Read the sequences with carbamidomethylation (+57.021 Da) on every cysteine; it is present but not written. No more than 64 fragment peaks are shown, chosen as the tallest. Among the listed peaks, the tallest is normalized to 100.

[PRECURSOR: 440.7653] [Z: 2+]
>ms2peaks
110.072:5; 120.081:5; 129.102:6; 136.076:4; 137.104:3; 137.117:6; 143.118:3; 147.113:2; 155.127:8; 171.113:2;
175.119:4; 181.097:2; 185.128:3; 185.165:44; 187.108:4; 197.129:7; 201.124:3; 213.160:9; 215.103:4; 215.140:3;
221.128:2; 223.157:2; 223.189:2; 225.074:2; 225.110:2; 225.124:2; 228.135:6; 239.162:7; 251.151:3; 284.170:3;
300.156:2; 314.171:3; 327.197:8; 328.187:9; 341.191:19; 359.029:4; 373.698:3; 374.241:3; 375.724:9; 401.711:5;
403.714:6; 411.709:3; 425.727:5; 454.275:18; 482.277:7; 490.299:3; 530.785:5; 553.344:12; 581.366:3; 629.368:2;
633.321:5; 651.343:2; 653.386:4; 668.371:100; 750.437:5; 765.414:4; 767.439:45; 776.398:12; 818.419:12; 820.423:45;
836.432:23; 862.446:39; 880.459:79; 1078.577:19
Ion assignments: {"668.371": "y6", "767.439": "y7", "185.165": "a2", "341.191": "y3", "454.275": "y4", "553.344": "y5", "328.187": "b3", "213.160": "b2", "155.127": "y1", "137.117": "y1-H2O", "284.170": "y2", "314.171": "VDV internal", "651.343": "y6-NH3", "300.156": "IGE internal"}
Leading candidate: IVDVIGEK[Label:13C(6)15N(2)] (99%)
PTMs: a heavy SILAC label on K8; Backbone bonds with an ion: 7 of 7; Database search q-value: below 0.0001; Protein's organism: Homo sapiens

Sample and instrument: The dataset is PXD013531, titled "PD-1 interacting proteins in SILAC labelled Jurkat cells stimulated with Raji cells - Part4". Sampled organism(s): Homo sapiens. The sample: strain: Jurkat T cells with heavy-labelled Raji B cells; material: PD-1-OST affinity-purified complexes from cell lysate; extract: Strep-Tactin affinity purification. Cleaved with trypsin. Instrument | Orbitrap Fusion Lumos. These are deconvoluted peaks, so an ion of higher charge, the precursor included, can appear at its 1+ m/z.